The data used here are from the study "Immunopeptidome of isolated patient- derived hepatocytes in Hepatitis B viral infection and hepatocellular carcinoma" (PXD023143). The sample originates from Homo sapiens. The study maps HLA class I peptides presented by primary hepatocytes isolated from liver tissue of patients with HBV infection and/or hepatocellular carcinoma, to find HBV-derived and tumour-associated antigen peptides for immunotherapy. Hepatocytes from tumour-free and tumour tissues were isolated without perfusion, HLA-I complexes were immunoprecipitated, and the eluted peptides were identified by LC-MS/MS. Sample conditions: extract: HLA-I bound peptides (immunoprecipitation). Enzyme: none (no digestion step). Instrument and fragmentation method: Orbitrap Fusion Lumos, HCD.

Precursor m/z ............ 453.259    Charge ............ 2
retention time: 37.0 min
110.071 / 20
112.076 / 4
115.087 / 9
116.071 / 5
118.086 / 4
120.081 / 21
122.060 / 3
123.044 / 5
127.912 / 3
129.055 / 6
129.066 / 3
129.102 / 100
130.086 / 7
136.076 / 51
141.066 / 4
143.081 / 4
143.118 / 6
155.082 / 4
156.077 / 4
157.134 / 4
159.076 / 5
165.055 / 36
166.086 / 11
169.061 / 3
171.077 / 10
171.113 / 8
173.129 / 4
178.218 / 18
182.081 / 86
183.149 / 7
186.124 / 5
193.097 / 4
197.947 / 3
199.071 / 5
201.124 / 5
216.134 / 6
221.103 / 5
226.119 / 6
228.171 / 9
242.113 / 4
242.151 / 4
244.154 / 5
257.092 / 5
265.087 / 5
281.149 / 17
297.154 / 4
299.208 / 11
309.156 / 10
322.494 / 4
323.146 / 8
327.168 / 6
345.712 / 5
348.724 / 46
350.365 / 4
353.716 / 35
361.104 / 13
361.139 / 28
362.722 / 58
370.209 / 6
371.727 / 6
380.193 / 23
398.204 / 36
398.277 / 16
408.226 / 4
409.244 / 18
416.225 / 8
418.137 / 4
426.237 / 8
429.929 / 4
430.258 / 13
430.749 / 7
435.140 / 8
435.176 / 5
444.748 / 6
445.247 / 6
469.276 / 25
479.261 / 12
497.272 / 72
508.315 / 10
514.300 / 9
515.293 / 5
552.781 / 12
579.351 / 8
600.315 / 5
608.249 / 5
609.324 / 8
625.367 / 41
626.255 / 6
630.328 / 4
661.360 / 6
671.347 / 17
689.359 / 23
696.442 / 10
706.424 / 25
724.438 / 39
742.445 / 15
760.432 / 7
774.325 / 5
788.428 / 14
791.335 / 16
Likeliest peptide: [Gln->pyro-Glu]-QSKAVKVY [99%]
Order taken from the database: Q1-S2
Annotation: 136.08 (imm(Y)) | 143.12 (int AV-CO) | 171.08 (a2) | 171.11 (int AV) | 182.08 (y1) | 199.07 (b2) | 216.13 (int SK) | 228.17 (int VK) | 281.15 (y2) | 299.21 (int KAV) | 309.16 (b3-H2O) | 327.17 (b3) | 345.71 (y6-NH3(2+)) | 353.72 (b7-H2O(2+)) | 362.72 (b7(2+)) | 370.21 (a4) | 380.19 (b4-H2O) | 398.20 (b4) | 398.28 (int AVKV) | 409.24 (y3) | 444.75 (precursor-NH3(2+)) | 445.25 (precursor-NH3(2+) 13C) | 469.28 (a5) | 479.26 (b5-H2O) | 497.27 (b5) | 508.32 (y4) | 579.35 (y5) | 625.37 (b6) | 696.44 (a7) | 706.42 (b7-H2O) | 724.44 (b7)